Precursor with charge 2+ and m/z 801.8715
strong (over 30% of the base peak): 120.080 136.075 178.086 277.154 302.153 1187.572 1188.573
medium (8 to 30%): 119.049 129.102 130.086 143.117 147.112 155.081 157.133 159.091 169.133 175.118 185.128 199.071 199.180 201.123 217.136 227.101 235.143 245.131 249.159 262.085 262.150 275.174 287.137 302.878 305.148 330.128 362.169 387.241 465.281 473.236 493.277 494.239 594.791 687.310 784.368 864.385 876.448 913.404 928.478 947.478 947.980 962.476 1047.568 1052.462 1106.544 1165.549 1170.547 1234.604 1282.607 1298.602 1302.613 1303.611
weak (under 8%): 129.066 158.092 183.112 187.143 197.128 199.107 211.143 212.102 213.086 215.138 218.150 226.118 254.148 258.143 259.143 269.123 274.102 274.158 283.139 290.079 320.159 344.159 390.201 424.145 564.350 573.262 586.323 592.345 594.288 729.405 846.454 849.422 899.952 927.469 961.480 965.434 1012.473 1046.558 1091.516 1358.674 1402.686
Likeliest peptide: [Acetyl]-YVGAGTVEFIM[Oxidation]DSR
ID confidence: likely, 70%
Alternative assignments: none in contention
Measured neutral mass: 1601.728 Da
Identified fragments: imm. Y at 136.075, imm. F at 120.080, a1 at 178.086, a2 at 277.154, y1 at 175.118, y12-CH4SO at 1234.604, y2 at 262.150, b3 at 362.169, y10-CH4SO at 1106.544, b2-H2O at 287.137, y12 at 1298.602, y6 at 784.368, y10 at 1170.547, y7 at 913.404, b2 at 305.148, EFI internal at 390.201, y8 at 1012.473, b6-H2O at 573.262, GTV internal at 258.143, y1-NH3 at 158.092, b3-H2O at 344.159

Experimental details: Taxon: Mus musculus. enzyme=trypsin. Instrument used: Q Exactive. Fragmentation used: HCD.